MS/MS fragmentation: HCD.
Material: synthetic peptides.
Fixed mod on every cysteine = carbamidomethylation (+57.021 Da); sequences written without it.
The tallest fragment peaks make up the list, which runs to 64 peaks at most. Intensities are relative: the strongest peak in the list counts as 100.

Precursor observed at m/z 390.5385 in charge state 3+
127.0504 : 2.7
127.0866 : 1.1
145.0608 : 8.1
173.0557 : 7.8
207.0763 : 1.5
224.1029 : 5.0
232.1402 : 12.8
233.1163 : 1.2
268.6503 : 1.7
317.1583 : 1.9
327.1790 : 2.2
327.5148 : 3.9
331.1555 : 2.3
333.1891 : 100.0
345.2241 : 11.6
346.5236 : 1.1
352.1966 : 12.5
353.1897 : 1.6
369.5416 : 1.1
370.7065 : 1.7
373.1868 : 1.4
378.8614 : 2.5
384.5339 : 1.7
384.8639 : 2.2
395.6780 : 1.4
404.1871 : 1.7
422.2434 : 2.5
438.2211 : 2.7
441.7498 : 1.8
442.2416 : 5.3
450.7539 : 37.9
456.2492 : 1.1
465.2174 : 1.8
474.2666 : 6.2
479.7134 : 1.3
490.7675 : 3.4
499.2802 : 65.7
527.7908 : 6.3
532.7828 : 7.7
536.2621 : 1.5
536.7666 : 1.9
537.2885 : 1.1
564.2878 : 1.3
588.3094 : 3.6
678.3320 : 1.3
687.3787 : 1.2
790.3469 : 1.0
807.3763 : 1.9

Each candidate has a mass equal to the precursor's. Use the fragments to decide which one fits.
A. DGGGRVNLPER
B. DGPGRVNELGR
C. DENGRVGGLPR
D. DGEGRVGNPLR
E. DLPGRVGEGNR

B: DGPGRVNELGR.

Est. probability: 99%
Marked peaks:
y2: 232.14
y3: 345.22
y4: 474.27
y5: 588.31
y6: 687.38
y7++: 422.24
y8++: 450.75
y9++: 499.28
y9+++: 333.19
y10++: 527.79
y10+++: 352.20
b2: 173.06
y8-H2O++: 441.75
y8-NH3++: 442.24
y9-NH3++: 490.77
b5-H2O: 465.22
b5-H2O++: 233.12
b6-H2O: 564.29
b7-H2O: 678.33
b8-H2O: 807.38
b8-H2O++: 404.19
a2: 145.06
precursor-H2O+++: 384.53
precursor-NH3+++: 384.86